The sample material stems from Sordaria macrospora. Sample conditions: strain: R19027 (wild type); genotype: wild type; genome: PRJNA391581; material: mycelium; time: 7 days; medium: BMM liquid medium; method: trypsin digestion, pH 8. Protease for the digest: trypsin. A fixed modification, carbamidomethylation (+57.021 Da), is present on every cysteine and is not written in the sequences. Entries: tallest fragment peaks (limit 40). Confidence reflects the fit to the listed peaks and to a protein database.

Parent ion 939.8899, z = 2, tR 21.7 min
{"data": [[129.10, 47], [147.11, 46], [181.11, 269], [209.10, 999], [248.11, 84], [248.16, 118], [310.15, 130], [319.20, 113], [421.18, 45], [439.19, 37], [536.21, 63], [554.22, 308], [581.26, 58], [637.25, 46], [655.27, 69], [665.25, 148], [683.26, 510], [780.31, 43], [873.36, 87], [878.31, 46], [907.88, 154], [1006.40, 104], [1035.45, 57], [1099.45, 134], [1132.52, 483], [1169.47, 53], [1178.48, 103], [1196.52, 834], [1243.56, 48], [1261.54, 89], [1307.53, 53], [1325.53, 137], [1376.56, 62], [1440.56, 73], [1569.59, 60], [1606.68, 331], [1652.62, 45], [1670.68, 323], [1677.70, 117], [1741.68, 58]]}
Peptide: HATEDEPPEYEM[Oxidation]DATK
Certainty: 0.99
Modified residues: oxidation on M12; Calculated monoisotopic mass: 1877.7625 Da; Precursor mass error: +1.4 ppm; Backbone bonds with an ion: 13 of 15; Species: Sordaria macrospora; Order not fixed by the main ion series: P8-E9, M12-D13
Fragment annotation:
y1-H2O: 129.10
y1: 147.11
a2: 181.11
b2: 209.10
y2: 248.16
b3: 310.15
y3: 319.20
b4-H2O: 421.18
b4: 439.19
b5-H2O: 536.21
b5: 554.22
y5: 581.26
a6: 655.27
b6-H2O: 665.25
b6: 683.26
b7: 780.31
y7: 873.36
precursor-CH4SO++: 907.88
b9: 1006.40
y9: 1099.45
y10-CH4SO: 1132.52
b10: 1169.47
y10-H2O: 1178.48
y10: 1196.52
y11-H2O: 1307.53
y11: 1325.53
y12: 1440.56
y14-CH4SO: 1606.68
y14: 1670.68
y15: 1741.68